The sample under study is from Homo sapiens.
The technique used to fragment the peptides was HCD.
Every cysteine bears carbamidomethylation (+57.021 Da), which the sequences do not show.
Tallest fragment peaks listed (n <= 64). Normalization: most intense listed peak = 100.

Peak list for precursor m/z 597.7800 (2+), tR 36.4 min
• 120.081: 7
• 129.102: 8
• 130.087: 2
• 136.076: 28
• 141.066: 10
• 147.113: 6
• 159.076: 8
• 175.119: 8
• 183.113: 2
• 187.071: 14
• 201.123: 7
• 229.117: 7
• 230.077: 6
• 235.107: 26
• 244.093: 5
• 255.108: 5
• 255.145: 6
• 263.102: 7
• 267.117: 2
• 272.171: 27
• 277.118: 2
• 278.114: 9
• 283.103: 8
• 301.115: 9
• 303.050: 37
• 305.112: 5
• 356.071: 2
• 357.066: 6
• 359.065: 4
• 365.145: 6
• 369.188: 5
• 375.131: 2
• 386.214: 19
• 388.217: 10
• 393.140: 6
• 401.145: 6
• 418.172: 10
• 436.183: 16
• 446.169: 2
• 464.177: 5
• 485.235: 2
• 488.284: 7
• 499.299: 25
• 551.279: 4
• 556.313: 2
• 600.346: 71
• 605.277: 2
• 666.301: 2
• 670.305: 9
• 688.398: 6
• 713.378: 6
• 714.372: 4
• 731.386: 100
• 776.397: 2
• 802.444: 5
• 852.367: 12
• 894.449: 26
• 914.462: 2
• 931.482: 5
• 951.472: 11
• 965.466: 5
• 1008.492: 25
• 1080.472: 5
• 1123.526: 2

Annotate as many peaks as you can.
y1 +R = 175.119, y2 +P = 272.171, y3 +N = 386.214, y4 +L = 499.299, y5 +T = 600.346, y6 +M = 731.386, y7 +Y = 894.449, y8 +G = 951.472, y9 +G = 1008.492, y10 +D = 1123.526, b2 +AD = 187.071, b3 +G = 244.093, b4 +G = 301.115, b5 +Y = 464.177, y2-NH3 = 255.145, y3-NH3 = 369.188, y6-H2O = 713.378, b4-H2O = 283.103, b5-H2O = 446.169, a2 = 159.076, a5 = 436.183, internal-DGG = 230.077, internal-GGY = 278.114, internal-DGGY = 393.140, imm. Y = 136.076

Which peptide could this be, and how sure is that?
ADGGYMTLNPR (confident)

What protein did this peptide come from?
Low affinity immunoglobulin gamma Fc region receptor II-a (FCGR2A, P12318), residues 284 to 294; the same sequence is also encoded elsewhere (other genes: 1).

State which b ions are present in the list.
b2, b3, b4 and b5.

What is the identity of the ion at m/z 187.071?
The peak at m/z 187.071 is assigned to b2, which represents the first 2 residues (AD), charge 1+.